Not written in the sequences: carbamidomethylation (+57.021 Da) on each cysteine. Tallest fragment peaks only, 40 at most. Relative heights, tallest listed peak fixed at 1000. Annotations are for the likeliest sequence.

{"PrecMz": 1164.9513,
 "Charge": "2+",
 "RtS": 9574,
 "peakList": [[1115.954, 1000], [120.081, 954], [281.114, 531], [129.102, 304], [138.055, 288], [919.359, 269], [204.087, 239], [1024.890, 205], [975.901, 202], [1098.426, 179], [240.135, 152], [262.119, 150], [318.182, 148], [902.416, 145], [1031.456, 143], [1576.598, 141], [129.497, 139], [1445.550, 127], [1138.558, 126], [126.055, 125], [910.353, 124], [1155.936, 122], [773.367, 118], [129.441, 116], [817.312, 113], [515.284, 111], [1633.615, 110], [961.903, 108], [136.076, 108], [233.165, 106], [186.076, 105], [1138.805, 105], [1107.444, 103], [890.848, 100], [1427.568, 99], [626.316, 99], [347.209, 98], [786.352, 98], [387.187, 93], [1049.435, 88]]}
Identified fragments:
120.081 immonium F
240.135 b2-H2O
262.119 int(GFG)
281.114 y2
318.182 int(FGL)
387.187 b3
515.284 b4
626.316 b5-H2O
773.367 b6
786.352 y7
817.312 b14-H3PO4(2+)
890.848 b15-H3PO4(2+)
902.416 b7
919.359 b16-H3PO4(2+)
975.901 b17-H3PO4(2+)
1024.890 b17(2+)
1031.456 b8
1049.435 b18-H3PO4(2+)
1098.426 b18(2+)
1115.954 precursor-H3PO4(2+)
1155.936 precursor-H2O(2+)
1445.550 b12-H3PO4
1576.598 b13-H3PO4
1633.615 b14-H3PO4
Putative peptide: KEEKEEEES[Phospho]DDDMGFGLFD (confidence 0.90)
Modifications: phosphorylation on S9; Error: +9.3 ppm; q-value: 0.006; Precursor neutral mass: 2327.888 Da; Order not fixed by the main ion series: K1-E3, S9-D12, M13-L17

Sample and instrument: The origin of the sample is Bombyx mori. The sample: extract: HILIC glycopeptide enrichment, trypsin in-solution digest. For digestion, trypsin was used. Fragmentation was carried out by HCD, with Q Exactive HF as the instrument.